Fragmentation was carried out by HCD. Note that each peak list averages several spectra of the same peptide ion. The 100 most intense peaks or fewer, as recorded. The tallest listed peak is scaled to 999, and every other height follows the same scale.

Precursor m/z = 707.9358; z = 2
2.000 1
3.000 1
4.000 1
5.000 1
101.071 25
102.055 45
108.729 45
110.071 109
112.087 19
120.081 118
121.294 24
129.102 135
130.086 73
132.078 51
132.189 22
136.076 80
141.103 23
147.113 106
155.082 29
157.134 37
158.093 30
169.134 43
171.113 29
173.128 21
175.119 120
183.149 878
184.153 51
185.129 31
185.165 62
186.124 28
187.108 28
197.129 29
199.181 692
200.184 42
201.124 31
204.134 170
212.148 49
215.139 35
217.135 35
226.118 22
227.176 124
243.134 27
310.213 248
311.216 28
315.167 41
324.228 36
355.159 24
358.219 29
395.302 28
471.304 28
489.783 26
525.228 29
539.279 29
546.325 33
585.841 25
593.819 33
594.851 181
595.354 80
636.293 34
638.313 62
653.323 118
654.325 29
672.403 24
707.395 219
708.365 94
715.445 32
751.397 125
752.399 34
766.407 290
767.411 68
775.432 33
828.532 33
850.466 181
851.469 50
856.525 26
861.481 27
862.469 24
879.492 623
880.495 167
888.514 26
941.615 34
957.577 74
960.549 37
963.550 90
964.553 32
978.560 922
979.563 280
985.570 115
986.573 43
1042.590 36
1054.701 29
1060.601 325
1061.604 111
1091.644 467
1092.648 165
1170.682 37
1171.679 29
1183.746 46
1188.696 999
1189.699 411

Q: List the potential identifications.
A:
* LIPLVILNALEGK with a sodium ion in place of a proton (+21.982 Da); the site is not settled (confidence 0.99)

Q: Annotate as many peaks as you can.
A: 147.113 is y1; 204.134 is y2; 355.159 is y3; 539.279 is y5; 653.323 is y6; 766.407 is y7; 879.492 is y8; 978.560 is y9; 489.783 is y9++; 1091.644 is y10; 546.325 is y10++; 1188.696 is y11; 594.851 is y11++; 227.176 is b2; 324.228 is b3; 129.102 is y1-H2O; 130.086 is y1-NH3; 186.124 is y2-H2O; 187.108 is y2-NH3; 636.293 is y6-NH3; 861.481 is y8-H2O; 862.469 is y8-NH3; 960.549 is y9-H2O; 1170.682 is y11-H2O; 585.841 is y11-H2O++; 199.181 is a2; 157.134 is int AL-CO; 185.129 is int AL; 310.213 is int PLV; 200.184 is a2 isotope; 311.216 is int PLV isotope; 595.354 is y11++ isotope; 654.325 is y6 isotope; 767.411 is y7 isotope; 880.495 is y8 isotope; 979.563 is y9 isotope; 1092.648 is y10 isotope; 1171.679 is y11-H2O isotope; 1189.699 is y11 isotope

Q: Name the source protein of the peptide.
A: dTDP-glucose 4,6-dehydratase 1 (rfbB, P37759), residues 207 to 219.

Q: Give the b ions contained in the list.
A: b2 and b3.